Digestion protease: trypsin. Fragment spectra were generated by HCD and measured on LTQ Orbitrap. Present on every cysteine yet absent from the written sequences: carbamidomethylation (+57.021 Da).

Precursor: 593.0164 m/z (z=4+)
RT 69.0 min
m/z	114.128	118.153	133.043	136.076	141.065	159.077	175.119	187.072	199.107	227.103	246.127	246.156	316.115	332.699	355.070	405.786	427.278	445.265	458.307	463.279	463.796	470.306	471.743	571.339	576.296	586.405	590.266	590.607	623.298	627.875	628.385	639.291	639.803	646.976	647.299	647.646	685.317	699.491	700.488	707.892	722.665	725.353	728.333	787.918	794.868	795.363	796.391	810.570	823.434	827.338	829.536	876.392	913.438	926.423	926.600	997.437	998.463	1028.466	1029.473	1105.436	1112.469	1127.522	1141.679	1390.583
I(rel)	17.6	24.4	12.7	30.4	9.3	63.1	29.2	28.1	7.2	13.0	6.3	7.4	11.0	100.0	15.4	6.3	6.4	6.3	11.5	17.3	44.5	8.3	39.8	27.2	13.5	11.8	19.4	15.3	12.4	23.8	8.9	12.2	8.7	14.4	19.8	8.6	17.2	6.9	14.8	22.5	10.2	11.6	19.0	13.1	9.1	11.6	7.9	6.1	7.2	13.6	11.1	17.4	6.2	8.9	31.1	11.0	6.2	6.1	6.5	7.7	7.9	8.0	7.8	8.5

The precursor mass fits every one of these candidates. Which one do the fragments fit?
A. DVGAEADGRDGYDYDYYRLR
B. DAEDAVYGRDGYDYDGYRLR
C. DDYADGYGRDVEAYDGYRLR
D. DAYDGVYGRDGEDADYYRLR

The answer is B, DAEDAVYGRDGYDYDGYRLR.

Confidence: 99%
Fragment ions: Imm-Y = 136.076, a2+ = 159.077, y1+ = 175.119, b2+ = 187.072, b3+ = 316.115, y5++ = 332.699, y3-NH3+ = 427.278, y7++ = 471.743, y15+++ = 623.298, y16+++ = 646.976, y17+++ = 685.317, y18+++ = 728.333, y13-NH3++ = 794.868, y13-NH3++ isotope = 795.363, y14-NH3++ = 876.392, y19++ = 1127.522